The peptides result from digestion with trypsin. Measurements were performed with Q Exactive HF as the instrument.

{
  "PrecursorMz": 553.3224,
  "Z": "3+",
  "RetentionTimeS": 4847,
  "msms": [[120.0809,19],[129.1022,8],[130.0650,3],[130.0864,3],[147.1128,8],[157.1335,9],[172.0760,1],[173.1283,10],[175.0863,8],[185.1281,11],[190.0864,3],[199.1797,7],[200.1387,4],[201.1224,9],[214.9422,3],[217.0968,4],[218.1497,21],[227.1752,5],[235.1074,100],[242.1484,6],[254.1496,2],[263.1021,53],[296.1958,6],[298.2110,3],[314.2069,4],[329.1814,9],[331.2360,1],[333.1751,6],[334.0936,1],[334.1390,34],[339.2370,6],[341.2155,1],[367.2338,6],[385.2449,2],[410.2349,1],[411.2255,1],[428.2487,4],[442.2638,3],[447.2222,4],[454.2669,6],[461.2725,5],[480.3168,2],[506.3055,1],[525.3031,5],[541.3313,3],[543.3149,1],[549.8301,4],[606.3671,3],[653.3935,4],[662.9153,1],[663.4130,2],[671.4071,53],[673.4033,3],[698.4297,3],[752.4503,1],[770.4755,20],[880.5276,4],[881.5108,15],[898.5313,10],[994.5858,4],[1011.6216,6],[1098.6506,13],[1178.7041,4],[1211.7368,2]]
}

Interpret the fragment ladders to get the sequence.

The 3+ precursor at m/z 553.3224 corresponds to a neutral mass of 1656.945 Da.

y series, C-terminal end first, starting from the mass of water plus a proton (19.018):
y1 147.1128: +128.0950 = K
y2 218.1497: +71.0369 = A
y3 333.1751: +115.0254 = D
y4 461.2725: +128.0974 = K
y6 671.4071: +210.1346 = a gap consistent with L/I + P
y7 770.4755: +99.0684 = V
y8 898.5313: +128.0558 = Q
y9 1011.6216: +113.0903 = L/I
y10 1098.6506: +87.0290 = S
y11 1211.7368: +113.0862 = L/I
Mass difference, last y ion to MH+: 446.22 = an unassigned stretch

The b ions, taken from the N-terminus, build up from a proton (1.007):
b2 263.1021: +262.0948 = a gap consistent with D + F, or M + M
b3 334.1390: +71.0369 = A
b4 447.2222: +113.0832 = L/I

Partial sequence: (262.0948 Da)ALLSLQV(210.1346 Da)KDAK. L is written for L/I.

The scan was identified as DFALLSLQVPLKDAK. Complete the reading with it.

262.0948 = DF (calculated 262.095)
210.1346 = PL (calculated 210.137)
Whole peptide: calculated 1656.945 Da, measured 1656.945.

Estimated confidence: confident
Assignments: a2 (235.1074), y6 (671.4071), b2 (263.1021), b3 (334.1390), y2 (218.1497), y7 (770.4755), F immonium (120.0809), y8-NH3 (881.5108), y10 (1098.6506), int AL (185.1281), y8 (898.5313), int SLQ (329.1814), y2-NH3 (201.1224), int AL-CO (157.1335), y1 (147.1128), y1-H2O (129.1022), int LL-CO (199.1797), int PLK (339.2370), int LLS-H2O (296.1958), int LQ (242.1484), y9 (1011.6216), int PLKD (454.2669), y3 (333.1751), int LL (227.1752), y4 (461.2725), int PLKDA (525.3031), y10++ (549.8301), int LLS (314.2069), b4 (447.2222), y2-H2O (200.1387), y6-H2O (653.3935), y9-NH3 (994.5858), int SLQV (428.2487), y8-H2O (880.5276), int ALL (298.2110), y11++ (606.3671), int LSLQ (442.2638), y13++ (698.4297), y1-NH3 (130.0864), y12++ M+1 (663.4130), y11 (1211.7368), int ALLS (385.2449), int LQV (341.2155), y12++ (662.9153), y9++ (506.3055)